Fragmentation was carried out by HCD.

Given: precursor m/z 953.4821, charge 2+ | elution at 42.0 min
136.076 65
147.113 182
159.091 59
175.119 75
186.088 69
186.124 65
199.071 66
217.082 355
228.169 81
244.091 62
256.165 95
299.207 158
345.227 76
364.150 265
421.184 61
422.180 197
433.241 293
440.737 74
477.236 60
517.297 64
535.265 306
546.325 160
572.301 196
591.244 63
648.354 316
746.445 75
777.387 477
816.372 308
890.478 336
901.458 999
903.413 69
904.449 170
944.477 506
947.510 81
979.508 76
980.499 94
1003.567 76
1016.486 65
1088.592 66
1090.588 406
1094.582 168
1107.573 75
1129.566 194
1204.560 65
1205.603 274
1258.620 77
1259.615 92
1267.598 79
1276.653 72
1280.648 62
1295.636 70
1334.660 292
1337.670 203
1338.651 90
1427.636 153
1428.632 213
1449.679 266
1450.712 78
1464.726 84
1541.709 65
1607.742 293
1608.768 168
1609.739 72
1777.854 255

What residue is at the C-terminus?
Residue: arginine (R).

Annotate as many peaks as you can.
175.12 = y1, 186.12 = b2, 299.21 = b3, 422.18 = y3, 535.27 = y4, 572.30 = b6, 648.35 = y5, 777.39 = y6, 816.37 = b8, 890.48 = y7, 903.41 = b9, 944.48 = prec-H2O++, 1003.57 = y8, 1016.49 = b10, 1090.59 = y9, 1129.57 = b11, 1205.60 = y10, 1258.62 = b12, 1259.62 = b12 M+1, 1334.66 = y11, 1449.68 = y12, 1607.74 = y14, 1777.85 = y16

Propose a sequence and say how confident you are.
KGLGTDEDSLIEIIC(cam)SR
Assignment confidence: 0.99
Further peaks fit a co-eluting peptide: SEFLC(cam)C(cam)QDSFLQEIK, 2+, precursor 952.43. Ions: 147.11 = y1, 217.08 = b2, 364.15 = b3, 477.24 = b4, 517.30 = y4, 979.51 = y8, 1107.57 = y9, 1267.60 = y10, 1427.64 = y11